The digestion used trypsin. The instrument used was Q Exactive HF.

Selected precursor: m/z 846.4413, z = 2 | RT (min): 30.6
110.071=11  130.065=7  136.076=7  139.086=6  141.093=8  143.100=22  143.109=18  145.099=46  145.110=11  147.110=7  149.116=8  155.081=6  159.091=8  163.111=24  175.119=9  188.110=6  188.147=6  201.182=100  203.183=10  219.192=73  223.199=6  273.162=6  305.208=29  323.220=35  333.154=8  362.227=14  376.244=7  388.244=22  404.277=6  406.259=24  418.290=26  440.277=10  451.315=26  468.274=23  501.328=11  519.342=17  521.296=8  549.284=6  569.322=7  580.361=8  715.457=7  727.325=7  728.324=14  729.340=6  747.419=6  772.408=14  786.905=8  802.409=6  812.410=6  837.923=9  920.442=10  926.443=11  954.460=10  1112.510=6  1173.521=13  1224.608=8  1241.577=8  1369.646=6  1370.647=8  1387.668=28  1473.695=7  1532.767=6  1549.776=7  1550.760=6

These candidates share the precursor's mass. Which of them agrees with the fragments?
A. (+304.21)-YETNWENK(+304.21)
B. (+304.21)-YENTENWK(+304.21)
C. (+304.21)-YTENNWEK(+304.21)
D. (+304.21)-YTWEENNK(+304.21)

Option C. Matched b and y fragment ions: 5 for A, 5 for B, 9 for C and 5 for D.

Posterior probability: 99%
Fragment annotation: imm. Y at 136.076; imm. W at 159.091; a1 at 440.277; y1 at 451.315; b1 at 468.274; b2 at 569.322; y2 at 580.361; b4 at 812.410; precursor-NH3++ at 837.923; b5 at 926.443; b6 at 1112.510; y7 at 1224.608; b7 at 1241.577